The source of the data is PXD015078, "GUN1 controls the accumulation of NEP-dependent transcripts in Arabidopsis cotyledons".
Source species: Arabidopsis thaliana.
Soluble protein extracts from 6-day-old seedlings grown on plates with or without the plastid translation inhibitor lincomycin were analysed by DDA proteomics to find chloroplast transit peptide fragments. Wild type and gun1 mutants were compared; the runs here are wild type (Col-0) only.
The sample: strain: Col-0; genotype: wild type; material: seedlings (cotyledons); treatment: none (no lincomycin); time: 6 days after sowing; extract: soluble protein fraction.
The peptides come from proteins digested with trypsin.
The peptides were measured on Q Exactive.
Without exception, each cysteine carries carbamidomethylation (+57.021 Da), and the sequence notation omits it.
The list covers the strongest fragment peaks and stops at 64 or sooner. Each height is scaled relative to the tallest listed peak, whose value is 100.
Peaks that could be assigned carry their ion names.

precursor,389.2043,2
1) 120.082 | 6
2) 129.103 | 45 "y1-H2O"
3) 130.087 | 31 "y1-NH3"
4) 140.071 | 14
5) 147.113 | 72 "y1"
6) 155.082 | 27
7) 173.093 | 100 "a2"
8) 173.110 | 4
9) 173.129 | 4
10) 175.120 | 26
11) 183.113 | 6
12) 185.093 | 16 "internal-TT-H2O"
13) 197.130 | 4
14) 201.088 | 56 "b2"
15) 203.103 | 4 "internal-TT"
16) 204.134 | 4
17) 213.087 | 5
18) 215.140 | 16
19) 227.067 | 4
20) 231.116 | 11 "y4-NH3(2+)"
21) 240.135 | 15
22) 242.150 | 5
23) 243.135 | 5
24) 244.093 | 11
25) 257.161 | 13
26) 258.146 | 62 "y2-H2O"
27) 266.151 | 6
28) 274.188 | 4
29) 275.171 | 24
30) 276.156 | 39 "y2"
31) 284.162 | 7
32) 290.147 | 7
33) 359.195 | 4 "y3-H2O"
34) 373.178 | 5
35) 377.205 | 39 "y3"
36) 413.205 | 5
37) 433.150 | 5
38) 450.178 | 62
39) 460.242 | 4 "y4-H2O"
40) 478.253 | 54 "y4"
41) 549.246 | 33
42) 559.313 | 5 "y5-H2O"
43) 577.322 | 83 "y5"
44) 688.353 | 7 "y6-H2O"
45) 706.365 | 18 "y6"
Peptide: AEVTTEK
Est. probability: 99%
Modifications: none; Monoisotopic mass: 776.3916 Da; Bonds covered: 6 of 6; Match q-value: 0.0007; Measured neutral mass: 776.394 Da; Order not shown by the fragments: none